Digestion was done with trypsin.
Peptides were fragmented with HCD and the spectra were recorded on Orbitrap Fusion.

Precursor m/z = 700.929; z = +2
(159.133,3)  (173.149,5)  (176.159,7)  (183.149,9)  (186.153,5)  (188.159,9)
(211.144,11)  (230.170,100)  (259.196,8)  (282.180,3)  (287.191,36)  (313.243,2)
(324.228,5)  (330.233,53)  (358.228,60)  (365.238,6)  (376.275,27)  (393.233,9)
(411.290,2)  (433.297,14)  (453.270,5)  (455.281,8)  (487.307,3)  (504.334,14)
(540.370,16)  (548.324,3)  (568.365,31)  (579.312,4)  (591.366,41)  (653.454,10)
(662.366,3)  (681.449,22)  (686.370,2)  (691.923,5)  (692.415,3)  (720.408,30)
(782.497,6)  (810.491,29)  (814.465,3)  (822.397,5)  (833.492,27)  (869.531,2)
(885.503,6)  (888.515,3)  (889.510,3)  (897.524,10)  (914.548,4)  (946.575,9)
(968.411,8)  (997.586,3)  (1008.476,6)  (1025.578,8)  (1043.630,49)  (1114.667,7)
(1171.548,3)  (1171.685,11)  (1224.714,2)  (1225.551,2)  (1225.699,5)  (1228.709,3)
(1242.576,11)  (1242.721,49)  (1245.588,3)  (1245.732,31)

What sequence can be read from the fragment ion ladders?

The precursor has m/z 700.929 and charge 2+, which gives a neutral mass of 1399.843 Da.

Here is the y series, read from the C-terminus and starting from water plus a proton (19.018):
y1 376.275: +357.257 = K(+229.16)
y2 504.334: +128.059 = Q
y3 591.366: +87.032 = S
y4 720.408: +129.042 = E
y5 833.492: +113.084 = L/I
y6 946.575: +113.083 = L/I
y7 1043.630: +97.055 = P
y8 1114.667: +71.037 = A
From: last y ion; to: whole peptide (MH+); difference: 286.18 = G with the terminal +229.16

b fragments, read from the N-terminus, starting with one proton (1.007):
b1 287.191: +286.184 = G with the terminal +229.16
b2 358.228: +71.037 = A
b3 455.281: +97.053 = P
b4 568.365: +113.084 = L/I
b5 681.449: +113.084 = L/I
b6 810.491: +129.042 = E
b7 897.524: +87.033 = S
b8 1025.578: +128.054 = Q
From the final b ion to the full peptide (MH+, water subtracted): 357.26 = K(+229.16)

The peptide assignment is (+229.16)-GAPLLESQK(+229.16), for which the calculated mass is 1399.844 Da. The steps do not tell L from I, so the letters chosen there are not shown by the ladders.

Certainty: confident, 99%
Annotated peaks:
- int. PL-CO, 183.149
- int. PL, 211.144
- tag ion, 230.170
- a(1)+, 259.196
- int. APL, 282.180
- b(1)+, 287.191
- int. PLL, 324.228
- a(2)+, 330.233
- b(2)+, 358.228
- y(1)+, 376.275
- int. PLLE, 453.270
- b(3)+, 455.281
- y(2)-NH3+, 487.307
- y(2)+, 504.334
- a(4)+, 540.370
- b(4)+, 568.365
- y(3)+, 591.366
- a(5)+, 653.454
- b(5)+, 681.449
- parent-H2O++, 691.923
- parent-NH3++, 692.415
- y(4)+, 720.408
- a(6)+, 782.497
- b(6)+, 810.491
- y(5)+, 833.492
- a(7)+, 869.531
- b(7)+, 897.524
- y(6)+, 946.575
- a(8)+, 997.586
- b(8)+, 1025.578
- y(7)+, 1043.630
- y(8)+, 1114.667